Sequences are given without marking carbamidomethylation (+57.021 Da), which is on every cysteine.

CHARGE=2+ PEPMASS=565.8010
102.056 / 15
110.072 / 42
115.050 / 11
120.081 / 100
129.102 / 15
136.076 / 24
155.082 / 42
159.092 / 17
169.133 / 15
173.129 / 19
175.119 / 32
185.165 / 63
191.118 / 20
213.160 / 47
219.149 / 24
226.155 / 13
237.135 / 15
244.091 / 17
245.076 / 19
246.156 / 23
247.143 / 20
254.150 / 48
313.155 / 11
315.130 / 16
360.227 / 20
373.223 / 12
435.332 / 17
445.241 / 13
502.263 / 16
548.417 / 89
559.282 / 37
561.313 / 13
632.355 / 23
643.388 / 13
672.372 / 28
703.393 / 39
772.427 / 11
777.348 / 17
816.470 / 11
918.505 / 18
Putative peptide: GGEALAAALMAR (highly likely)
Elemental formula: C47H83N15O15S
Calculated monoisotopic mass: 1129.5914 Da
Precursor mass error: -3.5 ppm
Share of listed intensity explained: 19%
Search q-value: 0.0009
From protein: Uncharacterized protein (CHLRE_01g022750v5, A0A2K3E663)
Protein positions: 1828-1839
Precursor neutral mass: 1129.587 Da
Fragment matches: 102.056 -> Imm-E | 115.050 -> b2 | 175.119 -> y1 | 244.091 -> b3 | 246.156 -> y2 | 315.130 -> b4 | 561.313 -> y5 | 632.355 -> y6 | 703.393 -> y7 | 816.470 -> y8

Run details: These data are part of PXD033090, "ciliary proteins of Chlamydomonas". The sample was taken from Chlamydomonas reinhardtii. Recorded for this sample: strain: 21gr (CC-1690, mt+); genotype: wild type; material: cilia. The enzyme used for digestion was trypsin. The peptide ions were fragmented by HCD; the mass spectrometer was Q Exactive HF.